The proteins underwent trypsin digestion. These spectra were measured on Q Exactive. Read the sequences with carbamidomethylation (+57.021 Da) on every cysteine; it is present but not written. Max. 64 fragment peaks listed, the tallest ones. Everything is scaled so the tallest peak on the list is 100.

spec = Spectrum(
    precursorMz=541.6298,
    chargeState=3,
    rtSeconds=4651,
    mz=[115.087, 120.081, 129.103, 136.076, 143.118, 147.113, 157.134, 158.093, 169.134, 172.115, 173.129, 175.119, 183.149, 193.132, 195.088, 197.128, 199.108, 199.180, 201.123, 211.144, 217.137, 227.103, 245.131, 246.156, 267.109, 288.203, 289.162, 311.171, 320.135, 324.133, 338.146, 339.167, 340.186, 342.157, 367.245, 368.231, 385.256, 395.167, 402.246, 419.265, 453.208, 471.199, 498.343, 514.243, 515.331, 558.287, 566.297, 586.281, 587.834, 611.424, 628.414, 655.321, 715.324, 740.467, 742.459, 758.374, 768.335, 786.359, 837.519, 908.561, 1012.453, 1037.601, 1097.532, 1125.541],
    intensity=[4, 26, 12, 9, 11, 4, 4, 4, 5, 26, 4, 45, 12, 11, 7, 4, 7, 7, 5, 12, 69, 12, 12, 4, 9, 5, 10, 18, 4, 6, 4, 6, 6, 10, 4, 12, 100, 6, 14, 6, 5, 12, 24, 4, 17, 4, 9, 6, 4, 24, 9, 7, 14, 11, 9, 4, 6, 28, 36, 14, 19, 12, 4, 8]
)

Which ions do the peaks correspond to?
y1 +R 175.119
y2 +I 288.203
y3 +P 385.256
y3++ 193.132
y4 +I 498.343
y5 +L 611.424
y6 +E 740.467
y7 +P 837.519
y7++ 419.265
y8 +A 908.561
y9 +E 1037.601
y10++ +H 587.834
b2 +ML 245.131
b5 +FGH 586.281
b6 +E 715.324
b7 +A 786.359
b9 +PE 1012.453
b10 +L 1125.541
y1-NH3 158.093
y3-H2O 367.245
y3-NH3 368.231
a2 217.137
a5 558.287
int(IP-CO) 183.149
int(GH) 195.088
int(PE-CO) 199.108
int(IP) 211.144
int(PE) 227.103
int(HE) 267.109
int(HEA-H2O) 320.135
int(GHE) 324.133
int(HEA) 338.146
int(PEL) 340.186
int(FGH) 342.157
int(GHEA) 395.167
int(FGHE) 471.199
imm. F 120.081

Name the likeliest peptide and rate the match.
MLFGHEAPELIPIR
Match probability: 0.99